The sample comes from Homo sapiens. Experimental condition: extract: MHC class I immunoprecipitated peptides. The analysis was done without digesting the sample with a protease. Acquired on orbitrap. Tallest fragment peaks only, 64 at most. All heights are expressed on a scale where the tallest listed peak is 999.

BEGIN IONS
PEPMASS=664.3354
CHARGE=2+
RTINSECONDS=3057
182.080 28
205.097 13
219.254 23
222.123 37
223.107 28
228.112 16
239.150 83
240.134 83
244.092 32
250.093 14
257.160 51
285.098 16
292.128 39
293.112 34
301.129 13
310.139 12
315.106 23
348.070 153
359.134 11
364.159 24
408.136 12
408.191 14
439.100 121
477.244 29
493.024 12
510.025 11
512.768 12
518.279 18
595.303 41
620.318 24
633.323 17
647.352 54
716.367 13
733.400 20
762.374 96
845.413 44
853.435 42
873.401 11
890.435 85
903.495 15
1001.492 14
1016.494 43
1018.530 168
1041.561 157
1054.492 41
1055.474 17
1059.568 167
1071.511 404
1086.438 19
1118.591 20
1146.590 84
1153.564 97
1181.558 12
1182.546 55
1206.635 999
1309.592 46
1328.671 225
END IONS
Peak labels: 182.080 is y1, 239.150 is b2-H2O, 240.134 is b2-NH3, 257.160 is b2, 292.128 is y2-H2O, 293.112 is y2-NH3, 310.139 is y2, 364.159 is int PEH, 408.136 is y3-NH3, 477.244 is int PEHL, 620.318 is b5, 647.352 is int PEHLGL, 716.367 is b6-NH3, 733.400 is b6, 845.413 is y7, 903.495 is b8, 1001.492 is b9-NH3, 1018.530 is b9, 1054.492 is y9-NH3, 1071.511 is y9, 1118.591 is a10, 1146.590 is b10, 1181.558 is y10-H2O, 1182.546 is y10-NH3
Best match: KQPEHLGLDQY
Estimated probability: 0.99
Mods: none | Precursor mass error: -0.4 ppm | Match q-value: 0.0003 | Protein: Calcium uptake protein 1, mitochondrial (MICU1, Q9BPX6) | Residues: 161-171 | Organism: Homo sapiens | Neutral mass: 1326.656 Da | Order taken from the database: K1-Q2, P3-E4, G7-L8